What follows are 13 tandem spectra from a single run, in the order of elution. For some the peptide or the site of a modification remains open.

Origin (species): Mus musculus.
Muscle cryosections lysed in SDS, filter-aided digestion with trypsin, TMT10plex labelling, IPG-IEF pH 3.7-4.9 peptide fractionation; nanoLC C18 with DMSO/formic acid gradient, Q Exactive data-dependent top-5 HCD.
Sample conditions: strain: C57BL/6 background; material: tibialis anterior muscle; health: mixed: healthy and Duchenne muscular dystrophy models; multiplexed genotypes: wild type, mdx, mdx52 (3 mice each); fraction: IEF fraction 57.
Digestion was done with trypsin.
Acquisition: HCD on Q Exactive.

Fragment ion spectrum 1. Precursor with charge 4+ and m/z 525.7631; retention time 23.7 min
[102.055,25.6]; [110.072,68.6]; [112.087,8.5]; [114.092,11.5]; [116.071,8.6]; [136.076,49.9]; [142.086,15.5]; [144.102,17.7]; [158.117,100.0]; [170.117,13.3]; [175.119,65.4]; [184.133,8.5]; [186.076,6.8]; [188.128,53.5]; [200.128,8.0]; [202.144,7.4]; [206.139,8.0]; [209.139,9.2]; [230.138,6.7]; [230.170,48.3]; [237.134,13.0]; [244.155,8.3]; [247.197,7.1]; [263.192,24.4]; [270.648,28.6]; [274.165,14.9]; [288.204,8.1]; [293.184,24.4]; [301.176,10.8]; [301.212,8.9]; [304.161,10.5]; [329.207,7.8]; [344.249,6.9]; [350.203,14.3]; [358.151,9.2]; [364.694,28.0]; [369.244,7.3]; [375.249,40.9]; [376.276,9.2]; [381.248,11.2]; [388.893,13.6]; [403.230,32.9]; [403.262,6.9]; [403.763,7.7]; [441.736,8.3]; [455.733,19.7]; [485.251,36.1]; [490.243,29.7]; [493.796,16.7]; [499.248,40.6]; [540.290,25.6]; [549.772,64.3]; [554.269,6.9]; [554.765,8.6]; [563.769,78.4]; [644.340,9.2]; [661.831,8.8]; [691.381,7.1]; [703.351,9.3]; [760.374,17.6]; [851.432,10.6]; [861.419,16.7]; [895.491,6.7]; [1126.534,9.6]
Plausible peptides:
1. [TMT6plex]-RPTDD[Dehydrated]GGSEITGYHVER - leaning, 75%
2. [TMT6plex]-RPTD[Dehydrated]DGGSEITGYHVER - doubtful, 5%
Observed mass: 2099.023 Da
Matched peaks for the leading candidate:
563.769,b9^2
110.072,H immonium
175.119,y1
136.076,Y immonium
230.170,intact tag
499.248,b8^2
403.230,y3
490.243,b8-18^2
270.648,y4^2
102.055,E immonium
540.290,y4
455.733,b7^2
760.374,y6
861.419,y7
350.203,b4^2
237.134,internal HV
304.161,y2
1126.534,b9
703.351,y5
209.139,internal HV-28
358.151,internal GYH
661.831,b11-18^2
554.765,b9-18^2
112.087,R-17 immonium

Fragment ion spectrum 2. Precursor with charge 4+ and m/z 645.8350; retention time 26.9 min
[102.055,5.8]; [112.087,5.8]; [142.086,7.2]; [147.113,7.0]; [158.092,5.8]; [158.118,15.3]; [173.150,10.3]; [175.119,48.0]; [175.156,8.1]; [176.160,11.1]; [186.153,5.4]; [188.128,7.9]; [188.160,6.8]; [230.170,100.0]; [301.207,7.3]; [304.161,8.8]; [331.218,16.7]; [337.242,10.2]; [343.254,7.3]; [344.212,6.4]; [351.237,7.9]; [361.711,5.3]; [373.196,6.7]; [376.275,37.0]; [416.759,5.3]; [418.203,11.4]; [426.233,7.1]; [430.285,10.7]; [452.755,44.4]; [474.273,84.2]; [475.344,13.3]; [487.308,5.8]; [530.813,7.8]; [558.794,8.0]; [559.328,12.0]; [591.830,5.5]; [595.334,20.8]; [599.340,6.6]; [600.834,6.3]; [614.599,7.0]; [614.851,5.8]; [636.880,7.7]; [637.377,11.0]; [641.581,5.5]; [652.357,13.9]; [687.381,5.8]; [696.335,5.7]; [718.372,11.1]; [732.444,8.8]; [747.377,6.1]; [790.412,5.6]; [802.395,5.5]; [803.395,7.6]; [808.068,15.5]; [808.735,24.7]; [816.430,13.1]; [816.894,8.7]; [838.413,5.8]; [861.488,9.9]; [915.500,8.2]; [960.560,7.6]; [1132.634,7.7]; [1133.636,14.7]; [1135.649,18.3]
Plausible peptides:
1. [TMT6plex]-NK[TMT6plex]MDLENC[Carbamidomethyl]PDK[TMT6plex]ENER isolated at M+1 - confident, 99%
Mods: a TMT 6/10/11-plex tag on the N-terminus, a TMT 6/10/11-plex tag on K2, carbamidomethylation on C8 and a TMT 6/10/11-plex tag on K11 | Calculated mass: 2578.3088 Da | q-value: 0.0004 | Observed mass: 2579.311 Da (M+1 peak) | Residues whose order the peaks leave open: P9-D10, K11-E12
Matched peaks:
230.170,intact tag
474.273,b4^2
175.119,y1
452.755,y5^2
595.334,b6^2
652.357,b7^2
418.203,y3
304.161,y2
816.894,y11^2
558.794,y7^2
351.237,b2^2
530.813,b5^2
344.212,b1
112.087,R-17 immonium
102.055,E immonium
838.413,b10^2
158.092,y1-17
416.759,b3^2

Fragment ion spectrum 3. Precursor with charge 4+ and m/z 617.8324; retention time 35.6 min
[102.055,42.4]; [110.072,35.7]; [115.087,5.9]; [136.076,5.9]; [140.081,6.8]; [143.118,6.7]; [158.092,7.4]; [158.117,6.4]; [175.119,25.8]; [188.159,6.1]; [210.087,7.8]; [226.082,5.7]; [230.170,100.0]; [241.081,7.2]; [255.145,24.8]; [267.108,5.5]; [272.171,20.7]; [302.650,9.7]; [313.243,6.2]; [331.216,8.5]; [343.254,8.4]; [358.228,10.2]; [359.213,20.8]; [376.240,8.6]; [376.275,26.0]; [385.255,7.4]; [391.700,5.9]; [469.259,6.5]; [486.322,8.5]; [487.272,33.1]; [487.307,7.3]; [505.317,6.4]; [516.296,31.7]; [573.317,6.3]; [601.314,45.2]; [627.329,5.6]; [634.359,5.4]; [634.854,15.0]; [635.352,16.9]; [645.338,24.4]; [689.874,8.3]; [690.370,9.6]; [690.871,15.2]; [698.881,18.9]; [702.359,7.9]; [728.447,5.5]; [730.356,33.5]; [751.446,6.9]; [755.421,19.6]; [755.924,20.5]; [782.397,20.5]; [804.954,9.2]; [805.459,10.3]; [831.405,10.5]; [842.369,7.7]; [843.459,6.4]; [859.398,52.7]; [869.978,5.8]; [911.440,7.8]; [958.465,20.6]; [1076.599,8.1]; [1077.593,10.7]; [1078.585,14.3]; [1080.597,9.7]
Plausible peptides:
1. [TMT6plex]-EQNEEVIQK[TMT6plex]EHEMLPR isolated at M+1 - confident, 99%
Mods: a TMT 6/10/11-plex tag on the N-terminus and a TMT 6/10/11-plex tag on K9 | Calculated mass: 2466.2943 Da | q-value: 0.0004 | Observed mass: 2467.300 Da (M+1 peak) | Residues whose order the peaks leave open: none
Matched peaks:
230.170,intact tag
859.398,b5
601.314,b3
102.055,E immonium
110.072,H immonium
730.356,b4
487.272,b2
516.296,y4
175.119,y1
255.145,y2-17
645.338,y5
359.213,b1
272.171,y2
958.465,b6
782.397,y6
755.924,y10^2 iso1
755.421,y10^2
698.881,y9^2
635.352,y8^2 iso1
690.871,y9-17^2 iso1
634.854,y8^2
831.405,a5
805.459,y11^2 iso1
690.370,y9-17^2
804.954,y11^2
486.322,internal QK[TMT6plex]
331.216,a1
689.874,y9-18^2
702.359,a4
911.440,y7
842.369,b5-17
158.092,y1-17
385.255,y3
487.307,internal K[TMT6plex]E
469.259,b2-18
843.459,b10^2
573.317,a3
391.700,y6^2
627.329,y5-18
728.447,internal IQK[TMT6plex]E
267.108,internal EH

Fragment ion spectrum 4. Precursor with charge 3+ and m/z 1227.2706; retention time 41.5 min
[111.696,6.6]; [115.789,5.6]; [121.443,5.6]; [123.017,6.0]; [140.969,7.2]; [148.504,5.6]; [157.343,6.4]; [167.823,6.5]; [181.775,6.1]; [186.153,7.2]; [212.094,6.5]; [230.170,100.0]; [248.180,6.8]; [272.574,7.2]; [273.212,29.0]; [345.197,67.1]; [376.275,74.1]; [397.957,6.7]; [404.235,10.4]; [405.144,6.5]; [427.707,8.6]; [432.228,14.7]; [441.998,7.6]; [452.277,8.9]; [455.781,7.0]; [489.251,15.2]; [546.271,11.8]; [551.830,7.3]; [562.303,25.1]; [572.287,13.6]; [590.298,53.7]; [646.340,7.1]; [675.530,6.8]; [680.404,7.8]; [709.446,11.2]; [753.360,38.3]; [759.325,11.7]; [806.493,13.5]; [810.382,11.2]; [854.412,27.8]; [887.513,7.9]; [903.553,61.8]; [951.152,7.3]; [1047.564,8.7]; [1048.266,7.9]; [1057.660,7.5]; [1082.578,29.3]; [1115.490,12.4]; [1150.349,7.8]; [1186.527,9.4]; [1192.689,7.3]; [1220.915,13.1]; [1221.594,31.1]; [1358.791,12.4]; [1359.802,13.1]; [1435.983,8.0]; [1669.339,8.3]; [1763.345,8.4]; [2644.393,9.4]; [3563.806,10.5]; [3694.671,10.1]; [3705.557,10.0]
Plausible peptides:
1. [TMT6plex]-DSGTYTC[Carbamidomethyl]TASNEAGSSSSSAAVAVREPPSFVK[TMT6plex] isolated at M+1 - fairly confident, 90%
Mods: a TMT 6/10/11-plex tag on the N-terminus, carbamidomethylation on C7 and a TMT 6/10/11-plex tag on K32 | Calculated mass: 3677.7885 Da | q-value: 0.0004 | Observed mass: 3678.790 Da (M+1 peak) | Residues whose order the peaks leave open: C7-T8, S10-S17, S18-V22, A23-E26, S29-V31
Matched peaks:
230.170,intact tag
376.275,y1
345.197,b1
903.553,y6
590.298,b4
753.360,b5
854.412,b6
562.303,a4
489.251,b3
432.228,b2
572.287,b4-18
806.493,y5
1359.802,y10 iso1
1220.915,precursor-18^3
1115.490,b8
1358.791,y10
709.446,y4
404.235,a2
1186.527,b9
452.277,y6^2
887.513,y15^2

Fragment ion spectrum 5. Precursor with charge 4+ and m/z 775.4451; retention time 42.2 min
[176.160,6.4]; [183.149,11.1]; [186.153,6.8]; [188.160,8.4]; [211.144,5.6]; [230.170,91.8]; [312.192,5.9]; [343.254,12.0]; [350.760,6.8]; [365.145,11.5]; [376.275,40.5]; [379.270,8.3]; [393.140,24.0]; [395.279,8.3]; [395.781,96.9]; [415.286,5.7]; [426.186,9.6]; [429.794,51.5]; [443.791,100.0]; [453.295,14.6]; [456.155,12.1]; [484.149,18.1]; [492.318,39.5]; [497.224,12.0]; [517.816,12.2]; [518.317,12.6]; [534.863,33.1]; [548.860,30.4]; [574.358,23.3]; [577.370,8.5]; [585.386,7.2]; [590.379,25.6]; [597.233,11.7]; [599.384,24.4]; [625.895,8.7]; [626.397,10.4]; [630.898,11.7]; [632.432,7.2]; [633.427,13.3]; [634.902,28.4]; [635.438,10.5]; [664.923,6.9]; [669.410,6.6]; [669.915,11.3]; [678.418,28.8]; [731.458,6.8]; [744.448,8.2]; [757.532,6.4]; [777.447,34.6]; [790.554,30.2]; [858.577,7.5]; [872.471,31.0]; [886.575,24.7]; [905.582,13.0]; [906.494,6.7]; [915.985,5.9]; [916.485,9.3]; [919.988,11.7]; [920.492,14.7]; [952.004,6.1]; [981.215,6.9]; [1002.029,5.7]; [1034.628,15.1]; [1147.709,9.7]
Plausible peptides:
1. [TMT6plex]-LK[TMT6plex]GEPLTASPD[Dehydrated]C[Carbamidomethyl]EIIEDGK[TMT6plex]K[TMT6plex] - leaning, 75%
2. [TMT6plex]-LK[TMT6plex]GEPLTASPDC[Carbamidomethyl]E[Dehydrated]IIEDGK[TMT6plex]K[TMT6plex] - doubtful, 10%
Observed mass: 3097.751 Da
Matched peaks for the leading candidate:
443.791,b4^2
395.781,y3^2
230.170,intact tag
376.275,y1
492.318,b5^2
872.471,y11^2
548.860,b6^2
790.554,y3
678.418,b9^2
634.902,b8^2
590.379,b7-18^2
886.575,b4
599.384,b7^2
574.358,y6^2
484.149,internal PD[Dehydrated]C[Carbamidomethyl]E
1034.628,y5
920.492,b13^2 iso1
453.295,y4^2
905.582,y4
518.317,y5^2 iso1
517.816,y5^2
343.254,b1
919.988,b13^2
597.233,internal PD[Dehydrated]C[Carbamidomethyl]EI
630.898,y7^2
183.149,internal PL-28
626.397,b8-18^2 iso1
1147.709,y6
916.485,y12^2 iso1
625.895,b8-18^2
379.270,b3^2
858.577,a4
350.760,b2^2
669.410,b9-18^2
757.532,b3
915.985,y12^2
312.192,internal PLT
415.286,internal K[TMT6plex]G
1002.029,y14^2
211.144,internal PL

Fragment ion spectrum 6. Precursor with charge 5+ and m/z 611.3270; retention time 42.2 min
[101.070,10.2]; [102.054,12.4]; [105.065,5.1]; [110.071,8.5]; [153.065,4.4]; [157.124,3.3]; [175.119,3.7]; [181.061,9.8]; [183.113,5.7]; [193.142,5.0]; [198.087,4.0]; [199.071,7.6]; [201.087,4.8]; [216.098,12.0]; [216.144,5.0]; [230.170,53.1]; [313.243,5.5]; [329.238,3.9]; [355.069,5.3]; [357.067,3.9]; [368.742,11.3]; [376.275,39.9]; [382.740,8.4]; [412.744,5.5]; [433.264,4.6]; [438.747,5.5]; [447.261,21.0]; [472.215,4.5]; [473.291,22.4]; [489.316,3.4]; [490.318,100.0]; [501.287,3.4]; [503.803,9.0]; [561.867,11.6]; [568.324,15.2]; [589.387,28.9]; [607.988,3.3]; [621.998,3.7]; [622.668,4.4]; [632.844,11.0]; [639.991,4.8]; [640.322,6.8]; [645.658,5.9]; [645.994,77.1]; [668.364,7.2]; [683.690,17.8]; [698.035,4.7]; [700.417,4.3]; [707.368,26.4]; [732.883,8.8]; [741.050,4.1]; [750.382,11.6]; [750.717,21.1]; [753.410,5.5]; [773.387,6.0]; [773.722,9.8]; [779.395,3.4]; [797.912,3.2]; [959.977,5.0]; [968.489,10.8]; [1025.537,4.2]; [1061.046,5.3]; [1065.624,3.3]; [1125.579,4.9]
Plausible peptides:
1. [TMT6plex]-R[Methyl]VQHELEEAEERADIAESQVNK[TMT6plex] - tentative, 60%
2. [TMT6plex]-RVQHE[Methyl]LEEAEERADIAESQVNK[TMT6plex] - doubtful, 25%
Observed mass: 3051.599 Da
Matched peaks for the leading candidate:
490.318,y2
645.994,b14^3
230.170,intact tag
376.275,y1
589.387,y3
707.368,b16^3
473.291,y2-17
750.717,b17^3 iso1
447.261,b5^2
683.690,b15^3
568.324,b7^2
102.054,E immonium
216.098,internal SQ
750.382,b17^3
632.844,b8^2
968.489,b14^2
101.070,Q immonium
503.803,b6^2
732.883,b10^2
110.071,H immonium
382.740,b4^2
668.364,b9^2
640.322,y15^3 iso1
438.747,b5-17^2
959.977,b14-17^2
639.991,y15^3
201.087,internal EA
472.215,internal ERAD
700.417,y4-17
198.087,internal SQ-18
779.395,b18^3

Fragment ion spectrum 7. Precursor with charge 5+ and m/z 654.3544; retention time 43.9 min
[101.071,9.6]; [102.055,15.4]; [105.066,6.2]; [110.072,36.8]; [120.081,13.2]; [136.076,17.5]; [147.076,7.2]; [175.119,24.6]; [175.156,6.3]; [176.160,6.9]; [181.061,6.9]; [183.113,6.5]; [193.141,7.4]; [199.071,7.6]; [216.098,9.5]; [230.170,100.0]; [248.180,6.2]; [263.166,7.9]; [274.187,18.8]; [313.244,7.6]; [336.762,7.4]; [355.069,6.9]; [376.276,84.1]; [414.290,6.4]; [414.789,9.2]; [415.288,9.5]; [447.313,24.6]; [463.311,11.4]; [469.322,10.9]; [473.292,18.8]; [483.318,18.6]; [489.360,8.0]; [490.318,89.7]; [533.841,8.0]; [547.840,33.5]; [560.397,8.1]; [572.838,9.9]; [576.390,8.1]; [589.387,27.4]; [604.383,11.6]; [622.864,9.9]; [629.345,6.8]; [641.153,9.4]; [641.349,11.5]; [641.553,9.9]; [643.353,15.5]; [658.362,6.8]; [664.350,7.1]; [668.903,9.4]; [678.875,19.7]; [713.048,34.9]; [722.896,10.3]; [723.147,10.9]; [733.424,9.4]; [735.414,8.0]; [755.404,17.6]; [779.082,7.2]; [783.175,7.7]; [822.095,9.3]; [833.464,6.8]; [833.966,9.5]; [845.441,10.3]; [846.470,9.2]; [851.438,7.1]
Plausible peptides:
1. [TMT6plex]-K[TMT6plex]IQHELEEAEE[Methyl]RADIAESQVNK[TMT6plex] - doubtful, 25%
2. [TMT6plex]-K[TMT6plex]LQHELEEAEE[Methyl]RADIAESQVNK[TMT6plex] - doubtful, 25%
3. [TMT6plex]-K[TMT6plex]IQHELEEAEERADIAE[Methyl]SQVNK[TMT6plex] - doubtful, 20%
4. [TMT6plex]-K[TMT6plex]IQHELEEAEERAD[Methyl]IAESQVNK[TMT6plex] - doubtful, 10%
Observed mass: 3266.736 Da
Matched peaks for the leading candidate:
230.170,intact tag
490.318,y2
376.276,y1
110.072,H immonium
547.840,b5^2
589.387,y3
473.292,y2-17
483.318,b4^2
643.353,y10-18^2
102.055,E immonium
604.383,b6^2
101.071,Q immonium
216.098,internal SQ
415.288,b3^2 iso1
833.966,b10^2 iso1
668.903,b7^2
733.424,b8^2
414.789,b3^2
833.464,b10^2

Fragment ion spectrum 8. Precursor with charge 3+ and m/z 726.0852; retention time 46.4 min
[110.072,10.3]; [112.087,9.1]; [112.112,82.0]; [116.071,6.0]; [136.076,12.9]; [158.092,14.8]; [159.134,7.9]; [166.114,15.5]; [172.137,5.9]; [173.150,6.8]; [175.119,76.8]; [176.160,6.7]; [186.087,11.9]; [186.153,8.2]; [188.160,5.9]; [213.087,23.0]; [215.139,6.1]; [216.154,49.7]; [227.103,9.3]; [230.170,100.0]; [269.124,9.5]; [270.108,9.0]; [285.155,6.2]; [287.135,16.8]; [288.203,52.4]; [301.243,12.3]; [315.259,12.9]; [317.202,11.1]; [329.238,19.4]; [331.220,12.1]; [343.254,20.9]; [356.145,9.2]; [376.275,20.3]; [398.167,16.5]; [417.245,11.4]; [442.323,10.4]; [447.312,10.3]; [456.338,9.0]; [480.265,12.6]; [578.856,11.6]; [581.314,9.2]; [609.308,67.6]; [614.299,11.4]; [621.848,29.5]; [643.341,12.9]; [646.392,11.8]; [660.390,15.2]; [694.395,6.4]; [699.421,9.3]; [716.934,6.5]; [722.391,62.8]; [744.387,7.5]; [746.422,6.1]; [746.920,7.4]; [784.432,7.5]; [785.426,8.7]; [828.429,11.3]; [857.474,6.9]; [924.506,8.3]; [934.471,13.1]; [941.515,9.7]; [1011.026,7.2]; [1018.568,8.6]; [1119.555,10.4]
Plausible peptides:
1. [TMT6plex]-ILGGDK[TMT6plex]NYITPEELR - leaning, 75%
Observed mass: 2175.234 Da
Matched peaks:
230.170,intact tag
175.119,y1
288.203,y2
343.254,b1
660.390,b8^2
158.092,y1-17
643.341,y5
136.076,Y immonium
315.259,a1
578.856,b7^2
417.245,y3
356.145,internal PEE
112.087,R-17 immonium
456.338,b2
744.387,y6
746.920,y10^2 iso1
857.474,y7
716.934,b9^2
746.422,y10^2

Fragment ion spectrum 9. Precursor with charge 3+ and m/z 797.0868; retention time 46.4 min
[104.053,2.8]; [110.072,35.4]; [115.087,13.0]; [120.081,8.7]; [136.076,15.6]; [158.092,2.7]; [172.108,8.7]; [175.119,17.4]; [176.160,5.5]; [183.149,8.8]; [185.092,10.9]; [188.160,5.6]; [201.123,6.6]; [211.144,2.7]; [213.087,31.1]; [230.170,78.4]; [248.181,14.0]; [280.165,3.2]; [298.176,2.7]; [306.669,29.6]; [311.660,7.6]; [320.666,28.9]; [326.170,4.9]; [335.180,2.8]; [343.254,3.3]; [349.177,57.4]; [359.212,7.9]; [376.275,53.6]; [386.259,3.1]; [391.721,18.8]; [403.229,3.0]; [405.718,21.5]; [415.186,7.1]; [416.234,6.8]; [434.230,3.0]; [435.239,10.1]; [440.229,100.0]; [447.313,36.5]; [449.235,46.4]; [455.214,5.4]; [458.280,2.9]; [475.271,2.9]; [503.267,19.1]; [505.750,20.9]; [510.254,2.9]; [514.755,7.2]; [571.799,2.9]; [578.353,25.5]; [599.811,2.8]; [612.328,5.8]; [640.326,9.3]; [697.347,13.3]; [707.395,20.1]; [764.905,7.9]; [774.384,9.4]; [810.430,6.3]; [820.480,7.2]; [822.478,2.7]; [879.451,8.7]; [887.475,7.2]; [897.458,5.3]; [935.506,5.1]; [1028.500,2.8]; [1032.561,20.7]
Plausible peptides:
1. [TMT6plex]-EGSHGLSMLGRPDIEMAK[TMT6plex] isolated at M+3 - fairly confident, 90%
Mods: a TMT 6/10/11-plex tag on the N-terminus and a TMT 6/10/11-plex tag on K18 | Calculated mass: 2385.2550 Da | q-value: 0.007 | Observed mass: 2388.239 Da (M+3 peak) | Residues whose order the peaks leave open: L9-G10
Matched peaks:
440.229,b7-18^2
230.170,intact tag
349.177,b5^2
376.275,y1
449.235,b7^2
447.313,y2
110.072,H immonium
213.087,internal PD
320.666,b4^2
578.353,y3
405.718,b6^2
505.750,b8-18^2
1032.561,y7
707.395,y4
503.267,b3
697.347,b5
185.092,internal PD-28
640.326,b4
879.451,b7-18
359.212,b1
311.660,b4-18^2
820.480,y5
514.755,b8^2
416.234,b2
201.123,internal LS
810.430,b6
612.328,a4
455.214,internal PDIE
897.458,b7
935.506,y6
326.170,internal PDI
475.271,a3
599.811,b10^2
1028.500,b8
104.053,M immonium

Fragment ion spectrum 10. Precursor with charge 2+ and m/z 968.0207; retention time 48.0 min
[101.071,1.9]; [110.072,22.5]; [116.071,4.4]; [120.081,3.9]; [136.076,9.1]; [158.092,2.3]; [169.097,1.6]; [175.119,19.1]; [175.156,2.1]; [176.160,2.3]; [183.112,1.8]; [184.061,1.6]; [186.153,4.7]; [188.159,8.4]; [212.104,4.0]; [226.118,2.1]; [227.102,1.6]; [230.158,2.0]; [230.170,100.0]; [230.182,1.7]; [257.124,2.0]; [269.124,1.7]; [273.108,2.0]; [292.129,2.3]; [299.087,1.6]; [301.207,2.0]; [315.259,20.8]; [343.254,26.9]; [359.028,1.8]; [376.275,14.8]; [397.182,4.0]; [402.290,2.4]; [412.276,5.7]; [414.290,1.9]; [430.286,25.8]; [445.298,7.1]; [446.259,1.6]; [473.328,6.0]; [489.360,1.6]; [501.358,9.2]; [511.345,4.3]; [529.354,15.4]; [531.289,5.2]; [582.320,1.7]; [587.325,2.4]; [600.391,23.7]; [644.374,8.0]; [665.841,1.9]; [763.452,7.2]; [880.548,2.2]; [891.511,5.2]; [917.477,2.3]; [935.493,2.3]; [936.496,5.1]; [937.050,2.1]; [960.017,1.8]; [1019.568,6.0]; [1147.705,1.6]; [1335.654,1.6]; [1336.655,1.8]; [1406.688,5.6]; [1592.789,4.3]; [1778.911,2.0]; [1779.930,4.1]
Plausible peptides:
1. [TMT6plex]-ISVAYQQE[Methyl]ELVQER - tentative, 45%
2. [TMT6plex]-ISVAYQQEE[Methyl]LVQER - tentative, 45%
Observed mass: 1934.027 Da
Matched peaks for the leading candidate:
230.170,intact tag
343.254,b1
430.286,b2
600.391,b4
315.259,a1
175.119,y1
529.354,b3
501.358,a3
136.076,Y immonium
644.374,y5
763.452,b5
1019.568,b7
412.276,b2-18
1406.688,y11
531.289,y4
891.511,b6
511.345,b3-18
1592.789,y13
402.290,a2
158.092,y1-17
292.129,internal YQ
273.108,internal E[Methyl]E
257.124,internal QQ
101.071,Q immonium
1336.655,y10 iso1
1335.654,y10

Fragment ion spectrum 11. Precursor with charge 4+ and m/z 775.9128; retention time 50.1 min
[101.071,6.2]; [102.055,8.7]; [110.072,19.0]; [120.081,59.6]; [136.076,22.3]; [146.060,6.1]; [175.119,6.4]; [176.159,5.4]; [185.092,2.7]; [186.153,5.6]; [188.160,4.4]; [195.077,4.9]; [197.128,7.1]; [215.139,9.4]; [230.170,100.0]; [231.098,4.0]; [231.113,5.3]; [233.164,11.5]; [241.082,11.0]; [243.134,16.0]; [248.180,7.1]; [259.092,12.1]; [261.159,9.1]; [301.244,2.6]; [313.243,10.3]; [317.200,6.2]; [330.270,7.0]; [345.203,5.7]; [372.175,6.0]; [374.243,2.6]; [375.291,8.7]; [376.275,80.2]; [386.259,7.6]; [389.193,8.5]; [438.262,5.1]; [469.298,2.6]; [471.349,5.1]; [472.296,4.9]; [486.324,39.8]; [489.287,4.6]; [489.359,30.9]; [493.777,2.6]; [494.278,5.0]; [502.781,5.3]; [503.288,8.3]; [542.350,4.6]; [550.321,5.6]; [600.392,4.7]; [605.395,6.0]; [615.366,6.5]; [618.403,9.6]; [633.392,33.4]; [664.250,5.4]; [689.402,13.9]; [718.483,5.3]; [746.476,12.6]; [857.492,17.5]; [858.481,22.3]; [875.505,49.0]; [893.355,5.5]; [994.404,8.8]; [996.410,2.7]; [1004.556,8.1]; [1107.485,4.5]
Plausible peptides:
1. [TMT6plex]-KQFLEELLTTQC[Carbamidomethyl]DRFSQEEIK[TMT6plex] - tentative, 45%
2. K[TMT6plex]QFLEELLTTQC[Carbamidomethyl]DRFSQEEIK[TMT6plex] - tentative, 45%
Observed mass: 3099.622 Da
Matched peaks for the leading candidate:
230.170,intact tag
376.275,y1
120.081,F immonium
486.324,b2
633.392,b3
489.359,y2
243.134,internal LE
746.476,b4
259.092,internal EE
233.164,internal FL-28
241.082,internal EE-18
618.403,y3
215.139,internal LT
261.159,internal FL
102.055,E immonium
1004.556,b6
197.128,internal LT-18
330.270,a1
317.200,b3^2
101.071,Q immonium
372.175,internal LEE
605.395,a3
550.321,b7-18^2
502.781,b6^2
718.483,a4
471.349,y2-18
438.262,b5^2
600.392,y3-18
231.098,internal EE-28
469.298,b2-17
493.777,b6-18^2

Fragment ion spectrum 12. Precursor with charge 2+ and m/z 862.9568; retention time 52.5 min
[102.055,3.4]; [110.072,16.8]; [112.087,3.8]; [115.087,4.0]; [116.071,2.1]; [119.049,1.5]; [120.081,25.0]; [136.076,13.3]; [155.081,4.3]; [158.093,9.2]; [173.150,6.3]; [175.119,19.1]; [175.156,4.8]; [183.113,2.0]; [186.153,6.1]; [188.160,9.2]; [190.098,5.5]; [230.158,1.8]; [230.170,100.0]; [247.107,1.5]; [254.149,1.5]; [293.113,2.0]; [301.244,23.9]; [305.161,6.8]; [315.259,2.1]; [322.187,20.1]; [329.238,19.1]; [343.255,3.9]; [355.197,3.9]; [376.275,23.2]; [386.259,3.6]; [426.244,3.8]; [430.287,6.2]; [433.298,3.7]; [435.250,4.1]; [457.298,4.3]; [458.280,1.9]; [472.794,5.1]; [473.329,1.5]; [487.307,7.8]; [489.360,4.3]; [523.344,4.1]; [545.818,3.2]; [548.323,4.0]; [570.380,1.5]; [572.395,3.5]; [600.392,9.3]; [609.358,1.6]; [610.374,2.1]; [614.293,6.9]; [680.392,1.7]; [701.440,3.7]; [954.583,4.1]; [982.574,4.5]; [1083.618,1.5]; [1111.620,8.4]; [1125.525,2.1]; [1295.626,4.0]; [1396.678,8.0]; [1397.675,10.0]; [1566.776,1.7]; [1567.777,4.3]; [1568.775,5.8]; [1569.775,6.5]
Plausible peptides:
1. [TMT6plex]-VTGLTE[Dehydrated]GLEYEFR - leaning, 80%
2. [TMT6plex]-VTGLT[Dehydrated]EGLEYEFR - doubtful, 5%
Observed mass: 1723.899 Da
Matched peaks for the leading candidate:
230.170,intact tag
120.081,F immonium
301.244,a1
322.187,y2
175.119,y1
329.238,b1
136.076,Y immonium
1397.675,y12 iso1
600.392,b4
158.093,y1-17
1111.620,b9
1396.678,y12
487.307,b3
614.293,y4
305.161,y2-17
430.287,b2
982.574,b8
954.583,a8
1295.626,y11
112.087,R-17 immonium
701.440,b5
572.395,a4
102.055,E immonium
1125.525,y9
1083.618,a9

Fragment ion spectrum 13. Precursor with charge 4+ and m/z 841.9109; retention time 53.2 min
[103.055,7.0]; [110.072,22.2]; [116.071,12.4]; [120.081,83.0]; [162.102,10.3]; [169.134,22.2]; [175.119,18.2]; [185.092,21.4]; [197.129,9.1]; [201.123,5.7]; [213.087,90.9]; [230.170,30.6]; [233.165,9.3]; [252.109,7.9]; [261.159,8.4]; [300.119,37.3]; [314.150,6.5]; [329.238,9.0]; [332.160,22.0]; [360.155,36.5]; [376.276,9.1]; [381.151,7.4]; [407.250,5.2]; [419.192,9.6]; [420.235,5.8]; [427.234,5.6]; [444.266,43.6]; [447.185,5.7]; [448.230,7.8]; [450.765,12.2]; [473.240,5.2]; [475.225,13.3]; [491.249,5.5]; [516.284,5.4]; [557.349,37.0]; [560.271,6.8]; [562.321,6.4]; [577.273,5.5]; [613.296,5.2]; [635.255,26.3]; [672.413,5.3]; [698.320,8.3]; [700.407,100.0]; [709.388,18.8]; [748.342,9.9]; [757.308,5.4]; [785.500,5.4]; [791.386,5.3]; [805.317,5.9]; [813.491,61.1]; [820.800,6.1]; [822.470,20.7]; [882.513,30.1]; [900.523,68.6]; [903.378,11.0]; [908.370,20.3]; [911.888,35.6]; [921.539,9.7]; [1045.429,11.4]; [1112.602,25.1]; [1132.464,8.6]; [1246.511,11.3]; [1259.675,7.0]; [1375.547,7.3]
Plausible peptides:
1. [TMT6plex]-VDLE[Methyl]ISPDFLAVPVGGHENSHC[Carbamidomethyl]IC[Carbamidomethyl]GNER - fairly confident, 90%
Mods: a TMT 6/10/11-plex tag on the N-terminus, methylation on E4, carbamidomethylation on C22 and carbamidomethylation on C24 | Calculated mass: 3363.6179 Da | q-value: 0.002 | Observed mass: 3363.614 Da | Residues whose order the peaks leave open: P7-D8, L10-V12, P13-H17, G25-E27
Matched peaks:
700.407,b4
213.087,internal PD
120.081,F immonium
900.523,b6
813.491,b5
444.266,b2
300.119,internal SPD
557.349,b3
360.155,internal PDF
911.888,y16^2
230.170,intact tag
882.513,b6-18
635.255,y5
1112.602,b8
110.072,H immonium
169.134,internal VP-28
185.092,internal SP
908.370,y7
175.119,y1
475.225,y4
1045.429,y8
1246.511,y10
903.378,y16-17^2
748.342,y6
233.165,internal FL-28
197.129,internal VP
329.238,b1
1132.464,y9
261.159,internal FL
252.109,internal GGH
448.230,internal PVGGH
381.151,internal HEN
1375.547,y11
1259.675,b9
805.317,y14-17^2
447.185,internal SPDF
201.123,internal IS
577.273,internal PVGGHE
785.500,a5
672.413,a4
473.240,internal PDFL